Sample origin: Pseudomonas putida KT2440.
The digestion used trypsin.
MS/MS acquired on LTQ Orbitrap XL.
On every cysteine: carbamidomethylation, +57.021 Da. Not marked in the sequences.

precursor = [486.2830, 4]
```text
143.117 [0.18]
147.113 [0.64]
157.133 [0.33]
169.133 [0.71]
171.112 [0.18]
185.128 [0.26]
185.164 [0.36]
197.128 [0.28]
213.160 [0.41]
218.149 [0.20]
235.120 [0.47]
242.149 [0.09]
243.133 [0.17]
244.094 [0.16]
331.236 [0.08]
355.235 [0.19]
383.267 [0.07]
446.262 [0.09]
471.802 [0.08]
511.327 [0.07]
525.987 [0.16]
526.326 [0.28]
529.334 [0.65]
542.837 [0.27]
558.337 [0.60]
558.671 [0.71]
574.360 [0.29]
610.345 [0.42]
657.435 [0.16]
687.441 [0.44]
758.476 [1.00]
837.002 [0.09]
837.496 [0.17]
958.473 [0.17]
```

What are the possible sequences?
INEEMKIAAAIALKDLAK (98%)

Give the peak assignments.
* 147.11 = y1
* 218.15 = y2
* 331.24 = y3
* 446.26 = y4
* 471.80 = y9(2+)
* 542.84 = y11(2+)
* 574.36 = y5
* 610.35 = y17(3+)
* 687.44 = y6
* 758.48 = y7

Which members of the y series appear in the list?
y1, y2, y3, y4, y5, y6, y7, y9, y11 and y17.

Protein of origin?
NADP-dependent malic enzyme (maeB, Q88CU5), residues 336 to 353.